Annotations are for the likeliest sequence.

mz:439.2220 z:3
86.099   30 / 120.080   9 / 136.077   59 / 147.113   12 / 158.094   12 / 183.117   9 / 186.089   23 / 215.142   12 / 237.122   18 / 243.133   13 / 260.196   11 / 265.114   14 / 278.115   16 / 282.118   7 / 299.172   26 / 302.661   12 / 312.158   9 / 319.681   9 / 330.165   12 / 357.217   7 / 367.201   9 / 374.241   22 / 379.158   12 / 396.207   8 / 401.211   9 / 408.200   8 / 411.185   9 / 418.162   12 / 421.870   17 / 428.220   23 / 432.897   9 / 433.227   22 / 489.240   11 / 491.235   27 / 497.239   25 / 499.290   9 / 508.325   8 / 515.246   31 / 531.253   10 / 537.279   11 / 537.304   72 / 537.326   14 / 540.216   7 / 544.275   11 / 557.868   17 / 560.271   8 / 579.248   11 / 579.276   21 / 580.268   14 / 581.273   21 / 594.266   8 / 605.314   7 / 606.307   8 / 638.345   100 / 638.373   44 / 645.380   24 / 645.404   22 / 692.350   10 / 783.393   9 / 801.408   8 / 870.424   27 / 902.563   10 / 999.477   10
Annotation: {"147.113": "y1 +K", "260.196": "y2 +I", "374.241": "y3 +N", "537.304": "y4 +Y", "638.345": "y5 +T", "319.681": "y5 2+", "801.408": "y6 +Y", "401.211": "y6 2+", "186.089": "b2 +NA", "299.172": "b3 +L", "428.220": "b4 +E", "515.246": "b5 +S", "357.217": "y3-NH3", "783.393": "y6-H2O", "870.424": "y7-H2O", "999.477": "y8-H2O", "411.185": "b4-NH3", "497.239": "b5-H2O", "158.094": "a2", "433.227": "parent-H2O 3+", "243.133": "internal-LE", "278.115": "internal-YN", "312.158": "internal-LES-H2O", "330.165": "internal-LES", "86.099": "imm. L/I", "136.077": "imm. Y"}
Peptide call: NALESYTYNIK
Conf.: confident
Lower-ranked matches: none close
Formula: C59H90N14O20
Calculated monoisotopic mass: 1314.6456 Da
Precursor mass error: -1.1 ppm
Explained intensity: 55%
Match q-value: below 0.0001
Protein: Heat shock-related 70 kDa protein 2 (HSPA2, P54652)
Organism: Homo sapiens
Measured neutral mass: 1314.644 Da
Stretches of unproven order: N1-A2

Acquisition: The biological material was derived from Homo sapiens. Shotgun proteome profiling of a human induced pluripotent stem cell line using a long monolithic silica C18 column without prefractionation. Replicate injections were measured to build a protein database; no experimental comparison is designed. The sample: material: induced pluripotent stem cells; strain: 32R1-P32. Enzyme used for proteolysis: trypsin. Spectra were acquired on TripleTOF 5600.